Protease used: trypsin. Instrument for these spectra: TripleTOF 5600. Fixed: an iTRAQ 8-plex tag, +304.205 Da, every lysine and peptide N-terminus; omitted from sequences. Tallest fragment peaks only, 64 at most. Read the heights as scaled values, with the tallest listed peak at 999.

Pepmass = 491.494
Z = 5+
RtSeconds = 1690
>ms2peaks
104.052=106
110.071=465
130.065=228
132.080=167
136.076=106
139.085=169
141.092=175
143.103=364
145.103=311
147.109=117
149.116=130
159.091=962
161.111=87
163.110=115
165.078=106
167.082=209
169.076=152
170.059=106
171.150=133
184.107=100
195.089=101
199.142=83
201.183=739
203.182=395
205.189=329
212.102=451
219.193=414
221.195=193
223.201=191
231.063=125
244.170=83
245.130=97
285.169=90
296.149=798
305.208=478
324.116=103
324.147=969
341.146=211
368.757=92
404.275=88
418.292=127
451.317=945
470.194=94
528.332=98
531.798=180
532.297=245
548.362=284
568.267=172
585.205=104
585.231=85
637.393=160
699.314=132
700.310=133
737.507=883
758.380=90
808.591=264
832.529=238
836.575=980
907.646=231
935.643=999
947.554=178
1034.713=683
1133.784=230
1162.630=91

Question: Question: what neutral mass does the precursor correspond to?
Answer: The m/z less the proton mass (1.00728), all multiplied by 5, is 2452.434 Da.

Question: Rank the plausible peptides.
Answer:
- KVVVVVPNEEDWK (99%)

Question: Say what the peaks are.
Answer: immonium W (159.091); cleaved tag (305.208); y1 (451.317); y2 (637.393); b1 (737.507); b2 (836.575); a3 (907.646); b3 (935.643); b4 (1034.713); b5 (1133.784)

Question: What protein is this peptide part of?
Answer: Uncharacterized protein (HNRNPUL2, A0ABI7YLJ9), residues 559 to 571.